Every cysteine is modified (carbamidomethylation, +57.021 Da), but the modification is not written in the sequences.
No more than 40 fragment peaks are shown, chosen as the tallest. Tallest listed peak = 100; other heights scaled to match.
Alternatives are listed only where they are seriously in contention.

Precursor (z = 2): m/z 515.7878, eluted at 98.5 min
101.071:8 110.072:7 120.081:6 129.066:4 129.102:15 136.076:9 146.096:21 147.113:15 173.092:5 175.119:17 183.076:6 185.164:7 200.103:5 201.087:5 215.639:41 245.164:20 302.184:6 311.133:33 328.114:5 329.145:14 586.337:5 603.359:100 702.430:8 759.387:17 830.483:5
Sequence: EAQVPFLAR [98%]
Molecular formula: C47H75N13O13
Calculated monoisotopic mass: 1029.5607 Da
Bond coverage: 4 of 8
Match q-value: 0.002
Protein match: Competence/damage-inducible domain protein (NAMH_0150, B9L7H9)
Observed mass: 1029.561 Da
Order not shown by the fragments: E1-A2, P5-A8
Annotation:
imm(Q) 101.071
imm(F) 120.081
a(2) 173.092
y(1) 175.119
b(2)-18 183.076
AQ internal 200.103
b(2) 201.087
y(5)(2+) 302.184
b(3)-18 311.133
b(3) 329.145
y(5)-17 586.337
y(5) 603.359
y(6) 702.430
y(7) 830.483

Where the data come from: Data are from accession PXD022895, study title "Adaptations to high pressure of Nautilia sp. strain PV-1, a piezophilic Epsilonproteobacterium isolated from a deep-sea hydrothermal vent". The sample derives from Nautilia sp. PV-1. The study examines how hydrostatic pressure affects protein expression in a piezophilic, thermophilic, chemolithoautotrophic deep-sea vent bacterium. Cells were grown in a high-pressure continuous culture at high pressure (20 MPa) and low pressure, and in low-pressure batch culture, and compared by label-free spectral-counting proteomics with two biological and two technical replicates. The sample: strain: PV-1; material: cells; genome: NZ_CP026530. The protein sample was treated with trypsin for digestion. The data come from Q Exactive HF.